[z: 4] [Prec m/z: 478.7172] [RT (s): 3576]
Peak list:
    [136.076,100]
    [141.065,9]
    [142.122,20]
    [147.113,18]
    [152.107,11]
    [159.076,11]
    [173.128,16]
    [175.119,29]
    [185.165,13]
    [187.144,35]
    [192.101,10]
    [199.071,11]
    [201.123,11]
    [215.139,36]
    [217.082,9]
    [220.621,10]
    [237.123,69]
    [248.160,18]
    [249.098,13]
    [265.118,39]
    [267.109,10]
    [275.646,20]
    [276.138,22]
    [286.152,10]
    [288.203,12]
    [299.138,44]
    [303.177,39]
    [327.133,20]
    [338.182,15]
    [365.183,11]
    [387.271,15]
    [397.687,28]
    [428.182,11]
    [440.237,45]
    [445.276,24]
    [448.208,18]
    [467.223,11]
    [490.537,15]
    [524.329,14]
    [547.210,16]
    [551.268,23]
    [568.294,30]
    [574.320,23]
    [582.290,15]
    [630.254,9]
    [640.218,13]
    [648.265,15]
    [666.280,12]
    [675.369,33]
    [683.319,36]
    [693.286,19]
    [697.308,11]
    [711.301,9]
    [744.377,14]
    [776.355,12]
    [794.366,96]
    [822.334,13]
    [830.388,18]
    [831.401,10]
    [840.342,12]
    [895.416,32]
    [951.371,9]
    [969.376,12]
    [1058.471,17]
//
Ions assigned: 175.12: y1, 303.18: y2, 440.24: y3, 220.62: y3^2, 568.29: y4, 683.32: y5, 830.39: y6, 490.54: y11^3, 286.15: y2-NH3, 551.27: y4-NH3, 276.14: y4-NH3^2, 215.14: a2, 338.18: int(SLH), 467.22: int(ESLH)
Peptide matches: {"IESLHEDEEFDQHQR": "99%"}
Modifications: none
Elemental formula: C80H118N24O31
Error: +0.1 ppm
Precursor neutral mass: 1910.840 Da

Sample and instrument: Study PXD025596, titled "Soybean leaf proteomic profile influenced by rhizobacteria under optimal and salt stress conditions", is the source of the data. The sample under study is from Glycine max. Recorded for this sample: material: leaf; setting: growth chamber, vermiculite; time: 28 days after planting. Protein cleavage by trypsin. Acquisition was done on Q Exactive HF.